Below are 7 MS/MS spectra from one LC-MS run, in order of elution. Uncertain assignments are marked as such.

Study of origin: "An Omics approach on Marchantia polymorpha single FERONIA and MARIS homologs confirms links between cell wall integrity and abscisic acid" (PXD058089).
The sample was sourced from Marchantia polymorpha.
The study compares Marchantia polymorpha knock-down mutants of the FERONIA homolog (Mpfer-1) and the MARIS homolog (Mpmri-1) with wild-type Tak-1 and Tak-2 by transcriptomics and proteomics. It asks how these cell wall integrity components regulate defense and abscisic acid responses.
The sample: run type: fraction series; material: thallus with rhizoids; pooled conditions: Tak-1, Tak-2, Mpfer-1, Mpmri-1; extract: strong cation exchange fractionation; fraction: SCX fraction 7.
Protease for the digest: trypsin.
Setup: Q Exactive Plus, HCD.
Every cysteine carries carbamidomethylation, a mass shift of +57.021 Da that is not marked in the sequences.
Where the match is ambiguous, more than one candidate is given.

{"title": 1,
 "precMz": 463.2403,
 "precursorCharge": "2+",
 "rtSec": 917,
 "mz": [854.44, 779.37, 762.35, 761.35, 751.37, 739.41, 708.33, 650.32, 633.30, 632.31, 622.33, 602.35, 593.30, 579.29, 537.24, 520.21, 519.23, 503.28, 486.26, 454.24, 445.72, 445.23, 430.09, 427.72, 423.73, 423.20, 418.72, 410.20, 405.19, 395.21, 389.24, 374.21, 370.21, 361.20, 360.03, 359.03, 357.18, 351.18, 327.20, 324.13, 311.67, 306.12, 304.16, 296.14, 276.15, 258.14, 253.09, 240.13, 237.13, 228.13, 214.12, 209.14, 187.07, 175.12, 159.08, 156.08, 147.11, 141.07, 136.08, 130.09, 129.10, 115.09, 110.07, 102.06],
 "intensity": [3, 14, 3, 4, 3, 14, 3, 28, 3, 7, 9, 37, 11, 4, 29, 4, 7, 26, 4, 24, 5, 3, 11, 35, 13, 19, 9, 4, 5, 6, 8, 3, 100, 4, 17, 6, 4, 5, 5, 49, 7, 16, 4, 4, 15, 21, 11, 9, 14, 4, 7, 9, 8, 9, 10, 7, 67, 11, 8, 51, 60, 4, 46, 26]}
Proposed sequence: ADHVNLEK 99%
Assigned peaks: 370.21 is y6++ | 147.11 is y1 | 129.10 is y1-H2O | 130.09 is y1-NH3 | 324.13 is b3 | 110.07 is imm(H) | 602.35 is y5 | 427.72 is y7++ | 537.24 is b5 | 650.32 is b6 | 503.28 is y4 | 102.06 is imm(E) | 454.24 is prec-H2O++ | 258.14 is y2-H2O | 423.20 is b4 | 306.12 is b3-H2O | 276.15 is y2 | 779.37 is b7 | 739.41 is y6 | 237.13 is int(HV) | 253.09 is int(DH) | 159.08 is a2 | 209.14 is int(HV-CO) | 418.72 is y7-H2O++ | 622.33 is a6 | 187.07 is b2 | 389.24 is y3 | 519.23 is b5-H2O | 632.31 is b6-H2O | 214.12 is int(VN) | 405.19 is b4-H2O | 351.18 is int(HVN) | 327.20 is int(VNL) | 361.20 is y6-H2O++ | 520.21 is b5-NH3 | 228.13 is int(NL) | 761.35 is b7-H2O | 486.26 is y4-NH3 | 357.18 is int(NLE) | 296.14 is a3 | 751.37 is a7 | 762.35 is b7-NH3 | 633.30 is b6-NH3 | 854.44 is y7

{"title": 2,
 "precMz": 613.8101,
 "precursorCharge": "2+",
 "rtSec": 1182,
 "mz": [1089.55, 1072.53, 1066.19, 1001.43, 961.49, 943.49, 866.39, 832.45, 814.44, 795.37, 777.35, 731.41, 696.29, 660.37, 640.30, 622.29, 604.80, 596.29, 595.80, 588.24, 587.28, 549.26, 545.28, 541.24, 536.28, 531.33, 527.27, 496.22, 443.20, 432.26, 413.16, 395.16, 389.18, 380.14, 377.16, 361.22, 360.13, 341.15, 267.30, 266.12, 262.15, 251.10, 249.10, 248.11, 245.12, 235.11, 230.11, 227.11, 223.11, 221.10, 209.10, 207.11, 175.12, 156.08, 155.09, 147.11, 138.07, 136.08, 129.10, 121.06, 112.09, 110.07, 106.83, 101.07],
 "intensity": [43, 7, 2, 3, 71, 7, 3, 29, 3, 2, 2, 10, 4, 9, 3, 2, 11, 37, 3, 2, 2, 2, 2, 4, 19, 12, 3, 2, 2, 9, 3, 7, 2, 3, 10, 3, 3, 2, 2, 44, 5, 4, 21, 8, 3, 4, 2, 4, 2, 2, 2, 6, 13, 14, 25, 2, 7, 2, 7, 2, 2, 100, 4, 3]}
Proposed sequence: HQETAEVAVSR 99%
Assigned peaks: 110.07 is imm(H) | 961.49 is y9 | 266.12 is b2 | 1089.55 is y10 | 832.45 is y8 | 249.10 is b2-NH3 | 536.28 is y10-H2O++ | 175.12 is y1 | 531.33 is y5 | 604.80 is prec-H2O++ | 377.16 is b3-H2O | 731.41 is y7 | 660.37 is y6 | 432.26 is y4 | 248.11 is b2-H2O | 395.16 is b3 | 1072.53 is y10-NH3 | 943.49 is y9-H2O | 262.15 is y2 | 696.29 is b6 | 245.12 is y2-NH3 | 866.39 is b8 | 361.22 is y3 | 814.44 is y8-H2O | 101.07 is imm(Q) | 777.35 is b7-H2O | 545.28 is y10++ | 795.37 is b7 | 496.22 is b4 | 112.09 is imm(R-NH3)

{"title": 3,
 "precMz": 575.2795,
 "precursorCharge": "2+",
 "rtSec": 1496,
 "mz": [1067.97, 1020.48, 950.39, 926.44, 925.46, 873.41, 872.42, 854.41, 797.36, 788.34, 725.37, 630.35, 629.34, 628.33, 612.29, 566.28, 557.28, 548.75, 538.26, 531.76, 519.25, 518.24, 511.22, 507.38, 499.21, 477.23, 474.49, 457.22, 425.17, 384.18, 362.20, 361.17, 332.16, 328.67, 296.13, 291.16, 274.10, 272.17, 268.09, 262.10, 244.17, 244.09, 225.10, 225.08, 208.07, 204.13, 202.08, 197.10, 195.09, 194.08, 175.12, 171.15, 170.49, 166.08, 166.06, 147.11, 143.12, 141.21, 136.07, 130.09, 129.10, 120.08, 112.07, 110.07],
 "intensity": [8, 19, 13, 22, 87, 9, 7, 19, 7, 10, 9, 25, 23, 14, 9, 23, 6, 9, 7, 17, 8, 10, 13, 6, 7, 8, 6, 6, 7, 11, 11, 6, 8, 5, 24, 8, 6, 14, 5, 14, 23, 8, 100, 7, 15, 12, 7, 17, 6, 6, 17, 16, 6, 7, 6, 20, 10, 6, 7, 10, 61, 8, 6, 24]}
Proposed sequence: SHAEILDASGK and a sodium ion in place of a proton (+21.982 Da), position not fixed by the fragments 90%
Assigned peaks: 225.10 is b2 | 925.46 is y9 | 129.10 is y1-H2O | 110.07 is imm(H) | 296.13 is b3 | 147.11 is y1 | 854.41 is y8 | 197.10 is a2 | 531.76 is y10++ | 204.13 is y2 | 362.20 is y4 | 130.09 is y1-NH3 | 788.34 is b7 | 725.37 is y7 | 612.29 is y6 | 291.16 is y3 | 499.21 is y5 | 425.17 is b4 | 538.26 is b5

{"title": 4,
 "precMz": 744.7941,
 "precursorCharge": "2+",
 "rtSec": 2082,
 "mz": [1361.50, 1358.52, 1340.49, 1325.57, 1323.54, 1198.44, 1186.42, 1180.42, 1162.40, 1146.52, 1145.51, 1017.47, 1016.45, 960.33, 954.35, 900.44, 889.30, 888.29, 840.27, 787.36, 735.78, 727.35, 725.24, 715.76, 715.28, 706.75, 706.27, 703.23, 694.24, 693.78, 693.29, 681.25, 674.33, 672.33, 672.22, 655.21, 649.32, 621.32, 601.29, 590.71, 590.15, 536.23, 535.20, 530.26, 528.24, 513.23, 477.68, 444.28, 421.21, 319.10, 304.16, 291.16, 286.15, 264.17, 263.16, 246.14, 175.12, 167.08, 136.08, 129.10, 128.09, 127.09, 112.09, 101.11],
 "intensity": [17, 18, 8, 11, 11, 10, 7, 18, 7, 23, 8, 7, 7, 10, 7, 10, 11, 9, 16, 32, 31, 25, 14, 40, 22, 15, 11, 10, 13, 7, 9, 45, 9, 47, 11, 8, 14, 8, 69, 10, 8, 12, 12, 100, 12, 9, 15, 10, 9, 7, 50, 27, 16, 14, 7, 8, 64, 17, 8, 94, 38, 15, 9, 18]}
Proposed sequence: KYEDIDAAPEER and an iron(III) ion in place of three protons (+52.911 Da), position not fixed by the fragments 90%
Assigned peaks: 530.26 is y4 | 601.29 is y5 | 175.12 is y1 | 304.16 is y2 | 672.33 is y6 | 735.78 is prec-H2O++ | 101.11 is a1 | 840.27 is y7 | 286.15 is y2-H2O | 649.32 is b5 | 264.17 is a2 | 536.23 is b4 | 112.09 is imm(R-NH3) | 421.21 is b3 | 888.29 is b7 | 513.23 is y4-NH3 | 136.08 is imm(Y) | 621.32 is a5

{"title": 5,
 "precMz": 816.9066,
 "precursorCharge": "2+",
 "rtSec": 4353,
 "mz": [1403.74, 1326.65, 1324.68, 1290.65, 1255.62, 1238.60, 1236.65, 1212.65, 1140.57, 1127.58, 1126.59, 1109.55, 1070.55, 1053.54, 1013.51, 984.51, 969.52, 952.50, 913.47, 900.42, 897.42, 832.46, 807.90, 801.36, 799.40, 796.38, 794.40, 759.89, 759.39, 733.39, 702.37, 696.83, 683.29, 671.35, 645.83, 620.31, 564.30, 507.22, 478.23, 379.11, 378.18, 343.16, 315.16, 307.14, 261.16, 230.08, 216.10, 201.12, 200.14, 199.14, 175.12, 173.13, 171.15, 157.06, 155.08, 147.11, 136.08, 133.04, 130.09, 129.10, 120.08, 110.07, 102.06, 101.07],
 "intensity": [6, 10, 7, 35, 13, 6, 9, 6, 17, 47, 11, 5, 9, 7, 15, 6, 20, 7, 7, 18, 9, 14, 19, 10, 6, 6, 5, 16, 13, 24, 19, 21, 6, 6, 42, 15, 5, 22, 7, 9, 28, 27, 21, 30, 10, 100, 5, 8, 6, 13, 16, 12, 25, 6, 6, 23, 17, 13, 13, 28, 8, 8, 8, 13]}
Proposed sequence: N(deam)NIYGTHVLLEACK 55% or NN(deam)IYGTHVLLEACK 45%
Assigned peaks for the leading candidate: 230.08 is b2 | 1127.58 is y10 | 645.83 is y11++ | 1290.65 is y11 | 307.14 is y2 | 378.18 is y3 | 129.10 is y1-H2O | 343.16 is b3 | 733.39 is y6 | 147.11 is y1 | 507.22 is y4 | 315.16 is a3 | 969.52 is y8 | 702.37 is y12++ | 807.90 is prec-H2O++ | 900.42 is b8 | 136.08 is imm(Y) | 620.31 is y5 | 1013.51 is b9 | 832.46 is y7 | 133.04 is imm(C(cam)) | 1255.62 is b11 | 130.09 is y1-NH3 | 759.39 is y13++ | 1126.59 is b10 | 1326.65 is b12 | 801.36 is b7 | 1070.55 is y9 | 110.07 is imm(H) | 102.06 is imm(E) | 952.50 is y8-NH3 | 1053.54 is y9-NH3 | 1403.74 is y12 | 1238.60 is b11-NH3 | 1109.55 is b10-NH3 | 564.30 is y10++

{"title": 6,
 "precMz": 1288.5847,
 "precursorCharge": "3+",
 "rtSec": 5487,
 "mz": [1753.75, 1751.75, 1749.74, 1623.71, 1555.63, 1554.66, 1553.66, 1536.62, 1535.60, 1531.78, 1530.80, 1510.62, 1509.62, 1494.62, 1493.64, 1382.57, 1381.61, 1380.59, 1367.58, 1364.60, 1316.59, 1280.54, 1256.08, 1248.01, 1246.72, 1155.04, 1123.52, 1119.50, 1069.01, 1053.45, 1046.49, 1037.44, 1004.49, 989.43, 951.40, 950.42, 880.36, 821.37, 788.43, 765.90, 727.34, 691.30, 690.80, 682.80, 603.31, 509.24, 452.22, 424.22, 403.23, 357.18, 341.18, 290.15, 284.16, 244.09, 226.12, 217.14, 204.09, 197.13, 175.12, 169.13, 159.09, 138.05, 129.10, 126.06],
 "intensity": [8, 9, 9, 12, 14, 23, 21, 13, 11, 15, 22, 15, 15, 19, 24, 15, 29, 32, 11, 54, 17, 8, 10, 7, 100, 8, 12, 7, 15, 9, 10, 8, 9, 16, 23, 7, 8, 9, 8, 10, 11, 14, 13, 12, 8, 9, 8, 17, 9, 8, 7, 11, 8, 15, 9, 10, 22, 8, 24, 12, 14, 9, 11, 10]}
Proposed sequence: LMDYGYHAPTMSWPVSGTLM(ox)IEPTESESMAELDR selected as M+3 90%
Assigned peaks: 1364.60 is y12 | 1493.64 is y13 | 175.12 is y1 | 951.40 is b8 | 1554.66 is b13 13C | 1553.66 is b13 | 159.09 is imm(W) | 682.80 is y12++ | 1367.58 is b12 | 290.15 is y2 | 217.14 is a2 | 403.23 is y3 | 1280.54 is b11 | 603.31 is y5 | 1753.75 is y15 | 284.16 is int(PVS) | 880.36 is b7 | 341.18 is int(PVSG) | 950.42 is y8

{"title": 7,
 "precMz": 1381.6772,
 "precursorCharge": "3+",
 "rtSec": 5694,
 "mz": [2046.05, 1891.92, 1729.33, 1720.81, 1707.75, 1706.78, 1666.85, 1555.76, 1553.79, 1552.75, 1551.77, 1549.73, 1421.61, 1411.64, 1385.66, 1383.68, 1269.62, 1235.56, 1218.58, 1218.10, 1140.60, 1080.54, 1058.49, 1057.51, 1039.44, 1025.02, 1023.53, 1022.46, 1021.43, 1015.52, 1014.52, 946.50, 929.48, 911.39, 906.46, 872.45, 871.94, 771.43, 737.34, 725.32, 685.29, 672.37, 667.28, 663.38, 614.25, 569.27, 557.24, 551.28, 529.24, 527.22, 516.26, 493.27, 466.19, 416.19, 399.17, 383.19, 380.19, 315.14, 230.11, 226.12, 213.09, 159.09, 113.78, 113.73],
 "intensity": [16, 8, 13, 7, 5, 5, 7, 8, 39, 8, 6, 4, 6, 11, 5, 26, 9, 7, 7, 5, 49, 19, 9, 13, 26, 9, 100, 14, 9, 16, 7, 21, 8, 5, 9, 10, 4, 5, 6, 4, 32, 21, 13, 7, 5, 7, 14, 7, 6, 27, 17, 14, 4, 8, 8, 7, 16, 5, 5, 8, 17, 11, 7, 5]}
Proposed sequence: ASPDWQPEGAPVGEWVGFANPGPQIGINEPNGTVRPDVSV selected as M+2 90%
Assigned peaks: 1023.53 is y20++ | 1140.60 is y11 | 1553.79 is y15 | 685.29 is b6 | 527.22 is int(PDWQ) | 1039.44 is b10 | 1383.68 is y13 | 672.37 is y6 | 946.50 is y18++ | 1080.54 is y21++ | 213.09 is int(PD) | 516.26 is y5 | 2046.05 is y20 | 380.19 is int(PGPQ) | 493.27 is int(PGPQI) | 557.24 is b5 | 667.28 is b6-H2O | 159.09 is imm(W) | 1269.62 is y12 | 1021.43 is b10-H2O | 226.12 is int(QP) | 399.17 is int(PDW) | 383.19 is int(PVGE) | 551.28 is int(PEGAPV) | 1666.85 is y16 | 1235.56 is b12 | 1014.52 is y20-H2O++ | 569.27 is int(PVGEW) | 529.24 is a5 | 1421.61 is b14 | 1551.77 is y30++ | 1218.10 is y24++ | 911.39 is b8 | 771.43 is y7 | 1706.78 is b16 | 315.14 is int(WQ)